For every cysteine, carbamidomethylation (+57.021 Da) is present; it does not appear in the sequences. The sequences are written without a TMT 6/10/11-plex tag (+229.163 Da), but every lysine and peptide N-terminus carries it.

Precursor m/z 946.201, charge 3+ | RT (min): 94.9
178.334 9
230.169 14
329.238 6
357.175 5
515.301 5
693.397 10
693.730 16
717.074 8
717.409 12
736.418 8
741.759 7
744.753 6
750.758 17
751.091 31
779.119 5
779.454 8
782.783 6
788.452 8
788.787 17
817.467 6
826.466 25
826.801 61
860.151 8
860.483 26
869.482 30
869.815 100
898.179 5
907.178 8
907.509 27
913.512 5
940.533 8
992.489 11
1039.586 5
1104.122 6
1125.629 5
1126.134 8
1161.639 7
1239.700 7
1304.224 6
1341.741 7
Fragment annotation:
mz,ion
1161.639,y17(2+)
329.238,b1
515.301,b3
992.489,b8
1039.586,b13(2+)
1125.629,b15(2+)
940.533,precursor-NH3(3+)
230.169,intact tag
1126.134,b15(2+)+i
Ranking: {"VGEFSGAN(deam)KEKLEATINELV": "likely"}
Observed mass: 2835.581 Da

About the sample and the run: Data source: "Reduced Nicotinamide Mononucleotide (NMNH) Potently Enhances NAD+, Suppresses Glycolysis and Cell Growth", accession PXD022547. Sample origin: Homo sapiens. Sample conditions: material: cultured cells. Enzymatic digestion was performed using trypsin. Fragmentation: HCD; instrument: Orbitrap Fusion Lumos.